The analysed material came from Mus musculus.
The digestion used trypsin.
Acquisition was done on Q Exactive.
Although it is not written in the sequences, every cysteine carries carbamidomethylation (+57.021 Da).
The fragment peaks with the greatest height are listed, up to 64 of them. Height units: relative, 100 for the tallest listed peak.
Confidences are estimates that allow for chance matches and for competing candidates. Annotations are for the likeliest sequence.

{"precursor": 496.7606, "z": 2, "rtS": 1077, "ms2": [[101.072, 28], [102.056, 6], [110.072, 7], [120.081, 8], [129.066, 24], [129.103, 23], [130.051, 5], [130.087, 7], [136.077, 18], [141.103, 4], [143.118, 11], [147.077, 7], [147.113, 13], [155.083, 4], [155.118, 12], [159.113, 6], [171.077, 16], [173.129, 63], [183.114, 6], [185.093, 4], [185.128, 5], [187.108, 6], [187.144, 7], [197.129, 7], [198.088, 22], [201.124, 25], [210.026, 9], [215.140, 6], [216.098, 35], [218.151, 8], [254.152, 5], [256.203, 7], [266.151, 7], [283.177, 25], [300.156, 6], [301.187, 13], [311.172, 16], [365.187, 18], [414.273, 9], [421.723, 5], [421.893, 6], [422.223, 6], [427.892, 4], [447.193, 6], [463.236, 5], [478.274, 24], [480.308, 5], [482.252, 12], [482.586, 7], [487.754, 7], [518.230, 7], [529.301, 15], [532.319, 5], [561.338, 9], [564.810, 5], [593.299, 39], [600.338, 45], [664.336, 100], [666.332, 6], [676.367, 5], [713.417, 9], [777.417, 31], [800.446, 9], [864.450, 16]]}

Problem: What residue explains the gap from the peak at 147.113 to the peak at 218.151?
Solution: Subtraction gives 71.038, which matches the residue mass of alanine (A) (71.037).

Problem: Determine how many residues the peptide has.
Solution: Peptide length = 10 residues.

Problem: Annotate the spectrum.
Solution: y6 664.336; y6-CH4SO 600.338; y5 593.299; b3 216.098; y7 777.417; a2 101.072; y2-NH3 201.124; b2 129.066; y4 478.274; y1-H2O 129.103; b3-H2O 198.088; y3 365.187; b4-H2O 311.172; y8 864.450; y5-CH4SO 529.301; y1 147.113; y3-CH4SO 301.187; y4-CH4SO 414.273; y7-CH4SO 713.417; y2 218.151; precursor-H2O++ 487.754; y1-NH3 130.087; internal-LAD 300.156; internal-ADIM[+15.9949] 447.193; internal-LA 185.128

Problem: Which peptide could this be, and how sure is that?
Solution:
1. GASLADIM[+15.9949]AK (prob. 99%)

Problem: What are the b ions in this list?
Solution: b2 and b3.

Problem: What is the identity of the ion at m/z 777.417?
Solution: m/z 777.417 is assigned as y7, that is, the last 7 residues (LADIMAK), charge 1+.